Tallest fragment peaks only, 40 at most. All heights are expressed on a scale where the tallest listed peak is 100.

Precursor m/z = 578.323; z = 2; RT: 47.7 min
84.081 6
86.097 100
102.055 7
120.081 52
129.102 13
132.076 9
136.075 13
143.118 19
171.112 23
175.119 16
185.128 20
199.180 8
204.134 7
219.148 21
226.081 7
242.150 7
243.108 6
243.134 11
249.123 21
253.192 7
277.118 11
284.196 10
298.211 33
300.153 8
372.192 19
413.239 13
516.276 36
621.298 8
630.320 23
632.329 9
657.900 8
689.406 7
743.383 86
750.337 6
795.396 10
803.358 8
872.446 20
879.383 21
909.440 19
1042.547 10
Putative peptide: LGLEINPSQGK
Reliability: 99%
Lower-ranked matches: nothing close
Share of listed intensity explained: 40%
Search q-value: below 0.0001
Measured neutral mass: 1154.631 Da
Fragment annotation:
84.081 → K-NH3 immonium
86.097 → L/I immonium
102.055 → E immonium
129.102 → y1-H2O
143.118 → a2
171.112 → b2
204.134 → y2
284.196 → b3
300.153 → int. GLE
413.239 → b4
516.276 → y5
630.320 → y6
872.446 → y8
1042.547 → y10

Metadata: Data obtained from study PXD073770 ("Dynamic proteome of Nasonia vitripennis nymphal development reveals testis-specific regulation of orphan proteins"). Species sampled: Nasonia vitripennis. Cleavage enzyme: trypsin. These spectra were measured on Q Exactive HF.